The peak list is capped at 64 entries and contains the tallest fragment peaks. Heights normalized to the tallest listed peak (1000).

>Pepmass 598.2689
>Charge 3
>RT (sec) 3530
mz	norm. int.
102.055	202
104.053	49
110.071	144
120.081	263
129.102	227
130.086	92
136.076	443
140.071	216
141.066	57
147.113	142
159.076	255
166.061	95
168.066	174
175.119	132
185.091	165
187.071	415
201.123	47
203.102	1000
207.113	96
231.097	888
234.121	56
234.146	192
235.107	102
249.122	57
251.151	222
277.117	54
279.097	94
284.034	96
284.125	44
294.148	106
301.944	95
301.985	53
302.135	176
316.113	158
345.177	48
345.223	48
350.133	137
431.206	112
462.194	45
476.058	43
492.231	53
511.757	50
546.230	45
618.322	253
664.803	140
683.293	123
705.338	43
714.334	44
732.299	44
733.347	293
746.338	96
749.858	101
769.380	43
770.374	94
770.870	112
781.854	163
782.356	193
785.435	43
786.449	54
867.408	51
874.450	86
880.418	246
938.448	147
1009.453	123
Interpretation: TEAYDFQAALHDHM(+15.99)K (very strong, 99%)
Share of listed intensity explained: 60% | Cleavages seen: 10 of 14 | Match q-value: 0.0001 | Measured neutral mass: 1791.785 Da
Annotated peaks:
102.055	imm. E
104.053	imm. M
110.071	imm. H
120.081	imm. F
129.102	y1-H2O
130.086	y1-NH3
136.076	imm. Y
147.113	y1
203.102	a2
207.113	internal-AY-CO
231.097	b2
235.107	internal-AY
251.151	internal-LH
279.097	internal-YD
284.125	b3-H2O
294.148	y2
302.135	b3
350.133	internal-AYD
431.206	y3
462.194	internal-DFQA
546.230	y4
664.803	y11^2
683.293	y5
714.334	y12-CH4SO^2
746.338	y12^2
749.858	y13-CH4SO^2
781.854	y13^2
782.356	y13^2 M+1
867.408	y7
874.450	y8-CH4SO
938.448	y8

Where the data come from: Sample origin: Arabidopsis thaliana. The sample: strain: Columbia-0; genotype: wild type. The digestion used trypsin. Setup: Q Exactive HF, HCD.